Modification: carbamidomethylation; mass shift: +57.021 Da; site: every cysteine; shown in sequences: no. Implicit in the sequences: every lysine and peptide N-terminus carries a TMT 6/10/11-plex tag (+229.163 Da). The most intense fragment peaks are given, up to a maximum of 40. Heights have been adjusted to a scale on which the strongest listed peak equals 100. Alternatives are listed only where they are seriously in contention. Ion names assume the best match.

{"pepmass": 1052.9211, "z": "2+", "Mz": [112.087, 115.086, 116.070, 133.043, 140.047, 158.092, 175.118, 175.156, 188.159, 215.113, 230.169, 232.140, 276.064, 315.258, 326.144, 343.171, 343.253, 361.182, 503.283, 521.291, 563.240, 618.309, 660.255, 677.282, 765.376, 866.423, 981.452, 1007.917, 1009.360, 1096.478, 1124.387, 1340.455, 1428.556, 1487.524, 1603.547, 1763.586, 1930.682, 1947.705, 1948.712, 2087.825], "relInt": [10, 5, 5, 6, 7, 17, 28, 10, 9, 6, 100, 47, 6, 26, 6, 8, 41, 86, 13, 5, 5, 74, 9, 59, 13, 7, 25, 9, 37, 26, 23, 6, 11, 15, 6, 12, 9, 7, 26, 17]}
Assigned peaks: 112.087 Imm-R-NH3; 133.043 Imm-C(cam); 158.092 y1-NH3; 175.118 y1; 215.113 y2-NH3; 230.169 cleaved tag; 232.140 y2; 276.064 int. CD; 315.258 a1; 343.171 y3-H2O; 343.253 b1; 361.182 y3; 503.283 b2; 563.240 y5; 618.309 b3; 660.255 y6-NH3; 677.282 y6; 765.376 b4; 866.423 b5; 981.452 b6; 1009.360 y9; 1096.478 b7; 1124.387 y10; 1340.455 y12; 1428.556 b10; 1487.524 y13
Interpretation: LCDFTDDCGDNSDEGR [near certain, 99%]
PTMs: only the fixed ones; Mass error: -1.7 ppm; Intensity explained: 84%; Bonds covered: 12 of 15; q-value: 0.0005; Protein: MAM and LDL-receptor class A domain-containing protein (NEMVEDRAFT_v1g239043, A7RL31); Position in protein: 2135-2150

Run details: Sample source (organism): Nematostella vectensis. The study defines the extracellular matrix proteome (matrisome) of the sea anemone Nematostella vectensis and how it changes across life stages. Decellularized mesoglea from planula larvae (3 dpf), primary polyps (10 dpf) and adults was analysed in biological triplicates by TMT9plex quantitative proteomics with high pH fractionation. Recorded for this sample: material: decellularized mesoglea (extracellular matrix). Protease: trypsin. Note that the instrument was Q Exactive.